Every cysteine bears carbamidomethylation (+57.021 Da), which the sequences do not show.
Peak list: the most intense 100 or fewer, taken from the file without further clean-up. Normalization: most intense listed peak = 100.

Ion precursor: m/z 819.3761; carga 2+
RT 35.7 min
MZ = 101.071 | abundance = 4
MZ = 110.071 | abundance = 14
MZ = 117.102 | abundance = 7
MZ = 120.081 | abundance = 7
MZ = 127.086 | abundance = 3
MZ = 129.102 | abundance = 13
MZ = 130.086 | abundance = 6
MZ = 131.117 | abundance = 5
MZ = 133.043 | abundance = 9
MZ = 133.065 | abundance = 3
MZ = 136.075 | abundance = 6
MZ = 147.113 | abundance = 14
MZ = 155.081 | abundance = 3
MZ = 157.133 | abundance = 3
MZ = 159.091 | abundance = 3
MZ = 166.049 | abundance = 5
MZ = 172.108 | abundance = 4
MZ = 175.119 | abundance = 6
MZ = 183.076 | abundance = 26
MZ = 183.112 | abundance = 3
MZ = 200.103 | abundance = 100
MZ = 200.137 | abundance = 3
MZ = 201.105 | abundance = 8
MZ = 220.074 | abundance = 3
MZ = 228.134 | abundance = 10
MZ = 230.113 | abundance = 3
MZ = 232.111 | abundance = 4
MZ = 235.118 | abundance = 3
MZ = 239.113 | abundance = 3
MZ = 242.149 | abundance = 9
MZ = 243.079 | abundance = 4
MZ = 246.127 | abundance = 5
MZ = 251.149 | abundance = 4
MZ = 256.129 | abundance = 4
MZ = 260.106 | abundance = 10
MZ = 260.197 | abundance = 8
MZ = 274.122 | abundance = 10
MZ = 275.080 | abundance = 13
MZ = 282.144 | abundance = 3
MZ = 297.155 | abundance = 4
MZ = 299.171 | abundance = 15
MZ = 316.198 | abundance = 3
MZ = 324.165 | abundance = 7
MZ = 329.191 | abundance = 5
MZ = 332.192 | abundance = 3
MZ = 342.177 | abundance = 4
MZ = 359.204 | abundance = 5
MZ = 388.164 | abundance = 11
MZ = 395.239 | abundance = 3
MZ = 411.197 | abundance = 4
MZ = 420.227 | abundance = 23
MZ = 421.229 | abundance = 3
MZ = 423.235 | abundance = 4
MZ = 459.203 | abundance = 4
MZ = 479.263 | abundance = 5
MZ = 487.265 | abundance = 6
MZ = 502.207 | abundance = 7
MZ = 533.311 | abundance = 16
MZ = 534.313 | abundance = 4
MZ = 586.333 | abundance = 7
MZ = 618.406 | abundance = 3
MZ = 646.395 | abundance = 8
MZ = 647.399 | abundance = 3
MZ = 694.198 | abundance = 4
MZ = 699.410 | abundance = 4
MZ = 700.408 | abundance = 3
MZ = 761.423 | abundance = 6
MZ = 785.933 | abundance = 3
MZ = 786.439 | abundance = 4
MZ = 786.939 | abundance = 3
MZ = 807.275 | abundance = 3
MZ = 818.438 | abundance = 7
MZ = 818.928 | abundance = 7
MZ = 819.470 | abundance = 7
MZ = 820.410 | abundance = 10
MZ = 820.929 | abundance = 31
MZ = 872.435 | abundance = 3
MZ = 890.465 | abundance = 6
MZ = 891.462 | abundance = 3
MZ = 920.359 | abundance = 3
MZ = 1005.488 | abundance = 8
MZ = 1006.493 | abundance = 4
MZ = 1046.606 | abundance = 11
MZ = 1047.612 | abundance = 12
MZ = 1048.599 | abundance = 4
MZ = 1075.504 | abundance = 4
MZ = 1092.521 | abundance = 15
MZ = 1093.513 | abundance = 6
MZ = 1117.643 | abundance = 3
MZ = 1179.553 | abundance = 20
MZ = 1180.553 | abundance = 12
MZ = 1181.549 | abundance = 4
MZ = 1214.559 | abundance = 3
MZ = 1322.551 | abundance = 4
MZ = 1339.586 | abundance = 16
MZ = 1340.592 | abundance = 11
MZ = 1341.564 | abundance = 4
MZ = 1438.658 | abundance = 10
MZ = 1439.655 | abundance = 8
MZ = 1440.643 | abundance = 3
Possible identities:
* AQVCSSDEDILCLK (confident, 99%)
Modifications: only the fixed ones; Calculated monoisotopic mass: 1636.7437 Da; Mass error: -3.7 ppm; Matched intensity: 59%; Bond coverage: 12 of 13; Source protein: Transcription elongation factor SPT6 (SUPT6H, Q7KZ85); Location: 928-941; Order not fixed by the main ion series: A1-Q2
Explained peaks:
101.07 imm Q
129.10 y1-H2O+
130.09 y1-NH3+
133.04 imm C(cam)
147.11 y1+
172.11 a2+
183.08 b2-NH3+
200.10 b2+
200.14 int QV-CO
201.11 b2+ iso1
228.13 int QV
232.11 int VC-CO
246.13 int LC-CO
260.11 int VC
260.20 y2+
274.12 int LC
282.14 b3-NH3+
299.17 b3+
388.16 int QVC
420.23 y3+
421.23 y3+ iso1
459.20 b4+
533.31 y4+
534.31 y4+ iso1
646.40 y5+
647.40 y5+ iso1
761.42 y6+
890.47 y7+
891.46 y7+ iso1
1005.49 y8+
1006.49 y8+ iso1
1075.50 y9-NH3+
1092.52 y9+
1179.55 y10+
1180.55 y10+ iso1
1181.55 y10+ iso2
1322.55 y11-NH3+
1339.59 y11+
1340.59 y11+ iso1
1438.66 y12+
1439.66 y12+ iso1

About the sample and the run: The origin of the sample is Homo sapiens. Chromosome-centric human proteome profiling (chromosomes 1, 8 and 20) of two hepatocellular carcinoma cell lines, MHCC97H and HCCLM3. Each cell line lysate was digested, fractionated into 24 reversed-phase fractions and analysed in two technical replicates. Sample details: run type: fraction series; strain: MHCC97H; material: cells; health: hepatocellular carcinoma; method: Q Exactive, data-dependent LC-MS/MS. Which fragmentation method? HCD.